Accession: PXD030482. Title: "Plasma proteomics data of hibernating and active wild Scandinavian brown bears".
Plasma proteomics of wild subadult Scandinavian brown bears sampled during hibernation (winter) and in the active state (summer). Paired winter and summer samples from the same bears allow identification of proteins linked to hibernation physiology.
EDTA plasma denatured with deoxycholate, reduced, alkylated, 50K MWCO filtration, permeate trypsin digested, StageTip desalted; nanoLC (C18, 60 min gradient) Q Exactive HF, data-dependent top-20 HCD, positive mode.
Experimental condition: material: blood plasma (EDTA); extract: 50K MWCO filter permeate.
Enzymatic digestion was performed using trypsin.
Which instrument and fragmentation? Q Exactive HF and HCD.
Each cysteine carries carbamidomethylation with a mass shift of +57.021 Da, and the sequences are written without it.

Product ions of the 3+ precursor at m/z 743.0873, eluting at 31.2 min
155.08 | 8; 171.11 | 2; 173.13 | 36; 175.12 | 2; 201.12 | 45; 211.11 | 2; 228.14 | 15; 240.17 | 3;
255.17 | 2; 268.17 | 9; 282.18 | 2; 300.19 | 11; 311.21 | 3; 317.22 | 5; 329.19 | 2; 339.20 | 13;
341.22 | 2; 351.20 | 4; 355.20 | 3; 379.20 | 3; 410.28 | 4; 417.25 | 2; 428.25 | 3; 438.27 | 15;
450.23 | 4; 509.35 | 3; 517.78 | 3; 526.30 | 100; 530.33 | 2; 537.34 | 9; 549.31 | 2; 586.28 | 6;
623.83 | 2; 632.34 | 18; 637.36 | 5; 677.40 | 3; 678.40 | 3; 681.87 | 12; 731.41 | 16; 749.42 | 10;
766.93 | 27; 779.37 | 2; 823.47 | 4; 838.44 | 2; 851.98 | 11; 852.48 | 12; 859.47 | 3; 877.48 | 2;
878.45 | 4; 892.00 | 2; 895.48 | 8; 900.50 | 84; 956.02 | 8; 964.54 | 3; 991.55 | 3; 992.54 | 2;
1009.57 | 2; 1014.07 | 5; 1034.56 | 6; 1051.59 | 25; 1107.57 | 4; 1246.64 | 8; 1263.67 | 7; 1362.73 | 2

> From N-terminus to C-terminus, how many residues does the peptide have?
It contains 21 residues.

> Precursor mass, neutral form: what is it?
Neutral mass: 2226.240 Da; formula: (m/z − 1.00728) × 3.

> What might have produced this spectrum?
TVVQPGIAVVPDPVLRPCPGR, 0.99

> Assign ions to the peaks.
526.30 -> y(9)^2+; 900.50 -> y(17)^2+; 201.12 -> b(2); 173.13 -> a(2); 766.93 -> y(14)^2+; 1051.59 -> y(9); 632.34 -> y(11)^2+; 731.41 -> y(13)^2+; 438.27 -> PGIAV internal; 228.14 -> VQ internal; 339.20 -> PGIA internal; 681.87 -> y(12)^2+; 852.48 -> y(16)^2+ 13C; 300.19 -> b(3); 851.98 -> y(16)^2+; 749.42 -> b(8)-NH3; 537.34 -> PGIAVV internal; 268.17 -> PGI internal; 1246.64 -> y(11)-NH3; 956.02 -> y(18)-NH3^2+; 155.08 -> PG internal; 1263.67 -> y(11); 1034.56 -> y(9)-NH3; 586.28 -> y(5); 1014.07 -> y(19)^2+; 823.47 -> y(15)^2+; 517.78 -> y(9)-NH3^2+; 964.54 -> y(18)^2+; 677.40 -> b(7)-H2O; 428.25 -> b(4); 175.12 -> y(1); 892.00 -> y(17)-NH3^2+; 838.44 -> y(7)-NH3; 282.18 -> b(3)-H2O; 341.22 -> GIAV internal; 171.11 -> GI internal; 623.83 -> y(11)-NH3^2+; 1362.73 -> y(12)

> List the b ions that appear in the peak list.
b2, b3 and b4.

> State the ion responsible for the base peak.
The signal at m/z 526.30 corresponds to y(9)^2+, namely the last 9 residues (PVLRPCPGR), charge 2+.

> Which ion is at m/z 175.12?
What appears at m/z 175.12 is y(1), namely the last residue (R), charge 1+.